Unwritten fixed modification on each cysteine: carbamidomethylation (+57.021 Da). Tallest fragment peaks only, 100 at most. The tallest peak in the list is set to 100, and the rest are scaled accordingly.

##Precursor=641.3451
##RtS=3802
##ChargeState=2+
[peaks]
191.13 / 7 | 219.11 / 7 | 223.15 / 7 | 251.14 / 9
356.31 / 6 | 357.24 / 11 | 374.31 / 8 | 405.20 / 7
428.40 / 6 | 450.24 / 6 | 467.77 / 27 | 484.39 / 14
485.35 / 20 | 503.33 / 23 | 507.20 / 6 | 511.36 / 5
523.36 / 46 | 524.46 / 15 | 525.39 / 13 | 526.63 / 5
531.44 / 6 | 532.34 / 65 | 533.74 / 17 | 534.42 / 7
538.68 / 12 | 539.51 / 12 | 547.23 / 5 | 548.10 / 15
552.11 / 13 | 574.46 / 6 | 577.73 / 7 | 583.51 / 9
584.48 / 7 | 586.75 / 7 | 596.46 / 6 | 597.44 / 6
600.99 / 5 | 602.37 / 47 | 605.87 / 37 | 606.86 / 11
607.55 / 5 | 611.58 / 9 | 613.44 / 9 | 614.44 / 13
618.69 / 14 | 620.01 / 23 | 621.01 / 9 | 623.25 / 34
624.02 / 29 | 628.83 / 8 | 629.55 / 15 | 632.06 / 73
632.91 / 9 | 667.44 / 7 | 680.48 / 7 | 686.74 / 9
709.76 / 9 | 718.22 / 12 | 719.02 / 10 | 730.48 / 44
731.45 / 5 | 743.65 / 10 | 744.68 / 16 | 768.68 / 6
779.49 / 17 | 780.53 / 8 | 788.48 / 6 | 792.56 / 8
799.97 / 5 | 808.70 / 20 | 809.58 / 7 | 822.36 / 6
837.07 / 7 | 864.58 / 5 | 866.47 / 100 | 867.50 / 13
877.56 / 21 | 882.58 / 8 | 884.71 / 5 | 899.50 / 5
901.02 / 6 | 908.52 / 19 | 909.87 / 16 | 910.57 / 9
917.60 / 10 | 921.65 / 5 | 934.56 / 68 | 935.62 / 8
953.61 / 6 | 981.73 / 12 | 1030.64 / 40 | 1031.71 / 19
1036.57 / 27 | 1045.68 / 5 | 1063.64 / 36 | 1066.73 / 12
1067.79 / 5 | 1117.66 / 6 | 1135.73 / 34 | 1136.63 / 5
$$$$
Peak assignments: {"y3": 374.31, "y4": 503.33, "y5": 602.37, "y6": 730.48, "y7": 877.56, "y8": 934.56, "y9": 1063.64, "y9++": 532.34, "y10++": 605.87, "b2": 219.11, "b4": 405.20, "b6": 680.48, "b7": 779.49, "b8": 908.52, "b9": 1036.57, "b10": 1135.73, "y3-H2O": 356.31, "y3-NH3": 357.24, "y4-H2O": 485.35, "y8-NH3": 917.60, "y9-H2O": 1045.68, "b5-H2O": 534.42, "b10-H2O": 1117.66, "a2": 191.13, "precursor-H2O++": 632.06, "y6 isotope": 731.45, "b7 isotope": 780.53, "y8 isotope": 935.62, "b10 isotope": 1136.63}
Matches:
* AFEGFKVEQVK 0.99
Modified residues: none; Bond coverage: 10 of 10; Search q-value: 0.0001; Protein: 2,3-bisphosphoglycerate-independent phosphoglycerate mutase (gpmI, P64269); Position in protein: 272-282; Precursor neutral mass: 1280.676 Da; Order not shown by the fragments: none

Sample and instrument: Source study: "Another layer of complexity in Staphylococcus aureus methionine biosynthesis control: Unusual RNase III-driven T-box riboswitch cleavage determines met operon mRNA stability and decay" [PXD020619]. Organism(s): Staphylococcus aureus subsp. aureus str. Newman. Digestion of the proteins employed trypsin. These are CID spectra. Fragment m/z values are accurate only to about 0.5.